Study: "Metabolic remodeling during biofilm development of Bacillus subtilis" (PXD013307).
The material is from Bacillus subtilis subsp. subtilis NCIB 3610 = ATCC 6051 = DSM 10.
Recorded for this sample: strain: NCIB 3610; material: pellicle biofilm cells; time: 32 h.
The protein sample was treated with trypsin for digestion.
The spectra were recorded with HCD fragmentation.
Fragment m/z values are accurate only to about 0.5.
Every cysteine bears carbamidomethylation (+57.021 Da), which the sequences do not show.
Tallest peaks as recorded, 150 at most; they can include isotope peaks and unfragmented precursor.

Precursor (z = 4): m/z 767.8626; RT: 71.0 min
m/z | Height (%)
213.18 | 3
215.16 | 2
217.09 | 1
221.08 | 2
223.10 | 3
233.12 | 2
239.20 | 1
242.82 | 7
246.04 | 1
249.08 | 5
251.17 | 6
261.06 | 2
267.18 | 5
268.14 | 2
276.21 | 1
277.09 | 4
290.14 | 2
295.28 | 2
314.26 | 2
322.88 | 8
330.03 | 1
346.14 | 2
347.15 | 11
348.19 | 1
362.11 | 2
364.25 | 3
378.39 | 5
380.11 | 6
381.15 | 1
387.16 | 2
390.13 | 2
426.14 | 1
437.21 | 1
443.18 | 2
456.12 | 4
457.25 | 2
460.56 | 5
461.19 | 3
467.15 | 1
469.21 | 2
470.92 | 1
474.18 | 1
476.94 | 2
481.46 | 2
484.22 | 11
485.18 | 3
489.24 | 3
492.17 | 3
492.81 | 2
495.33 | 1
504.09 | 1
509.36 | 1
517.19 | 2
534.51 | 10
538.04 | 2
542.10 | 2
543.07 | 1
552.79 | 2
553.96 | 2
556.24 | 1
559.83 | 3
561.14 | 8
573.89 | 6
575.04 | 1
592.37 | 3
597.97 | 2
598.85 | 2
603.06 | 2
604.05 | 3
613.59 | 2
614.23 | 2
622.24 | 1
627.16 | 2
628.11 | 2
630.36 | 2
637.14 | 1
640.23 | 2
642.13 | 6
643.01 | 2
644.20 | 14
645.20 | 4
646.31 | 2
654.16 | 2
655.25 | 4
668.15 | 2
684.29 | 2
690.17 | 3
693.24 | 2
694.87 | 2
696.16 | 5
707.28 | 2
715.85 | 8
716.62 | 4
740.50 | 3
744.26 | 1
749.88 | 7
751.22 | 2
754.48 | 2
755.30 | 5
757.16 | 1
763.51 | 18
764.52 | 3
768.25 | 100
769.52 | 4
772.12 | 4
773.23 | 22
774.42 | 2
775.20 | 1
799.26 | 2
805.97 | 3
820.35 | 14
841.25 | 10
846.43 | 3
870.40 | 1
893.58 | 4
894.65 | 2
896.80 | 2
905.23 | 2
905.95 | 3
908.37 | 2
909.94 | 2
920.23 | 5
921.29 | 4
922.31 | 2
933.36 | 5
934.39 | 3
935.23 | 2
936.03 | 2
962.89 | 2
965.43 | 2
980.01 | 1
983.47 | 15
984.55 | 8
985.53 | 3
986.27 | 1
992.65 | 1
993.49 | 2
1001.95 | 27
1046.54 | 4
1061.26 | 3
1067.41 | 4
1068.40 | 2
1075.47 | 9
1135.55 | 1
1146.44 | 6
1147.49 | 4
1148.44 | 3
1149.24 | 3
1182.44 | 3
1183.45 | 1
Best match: LADRPTTLDYIEHLFTDFFECHGDR, probability 0.99
PTMs: only the fixed ones; Molecular formula: C137H198N36O43S; Matched intensity: 37%; Cleavages seen: 16 of 24; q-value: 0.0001; Order not fixed by the main ion series: L1-R4, L8-D9, I11-E12, H13-L14, D24-R25
Peak identities:
b17++ 1001.95
y6 773.23
b9 983.47
y5 644.20
b14++ 820.35
y3 347.15
y4 484.22
y13++ 841.25
y8++ 534.51
b18++ 1075.47
y11++ 715.85
b9 M+1 984.55
y4++ 242.82
b10 1146.44
b10++ 573.89
y7 920.23
b7++ 378.39
b5++ 277.09
b10 M+1 1147.49
y5 M+1 645.20
y8 1067.41
b15++ 893.58
b4 456.12
y7 M+1 921.29
y4 M+1 485.18
y9 1182.44
y6++ 387.16
y6 M+1 774.42
y5-NH3 627.16
y8 M+1 1068.40
y2 290.14
b4 M+1 457.25
y9 M+1 1183.45
y4-NH3 467.15